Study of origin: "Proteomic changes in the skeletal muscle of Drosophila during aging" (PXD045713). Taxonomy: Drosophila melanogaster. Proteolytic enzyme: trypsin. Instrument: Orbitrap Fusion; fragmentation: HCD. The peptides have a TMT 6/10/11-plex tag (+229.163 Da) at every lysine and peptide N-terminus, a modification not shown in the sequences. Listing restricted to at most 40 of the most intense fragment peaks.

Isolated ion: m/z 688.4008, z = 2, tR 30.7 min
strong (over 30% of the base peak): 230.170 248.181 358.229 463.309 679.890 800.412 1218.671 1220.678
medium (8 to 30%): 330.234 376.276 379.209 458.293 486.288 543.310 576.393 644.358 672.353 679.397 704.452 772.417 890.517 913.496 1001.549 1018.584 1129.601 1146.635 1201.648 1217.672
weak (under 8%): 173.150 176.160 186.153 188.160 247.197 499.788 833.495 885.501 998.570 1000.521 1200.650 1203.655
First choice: QQGEQLSK (firm)
Precursor mass error: -0.2 ppm
Cleavages seen: 7 of 7
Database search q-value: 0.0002
Protein's organism: Drosophila melanogaster
Observed mass: 1374.787 Da
Assignments: y1 (376.276); y2 (463.309); y3 (576.393); y4 (704.452); y5 (833.495); y6 (890.517); y7 (1018.584); b1 (358.229); b2 (486.288); b3 (543.310); b4 (672.353); b5 (800.412); b6 (913.496); b7 (1000.521); y7-NH3 (1001.549); a1 (330.234); a2 (458.293); a4 (644.358); a5 (772.417); a6 (885.501); p-H2O++ (679.397); p-NH3++ (679.890); intact tag (230.170)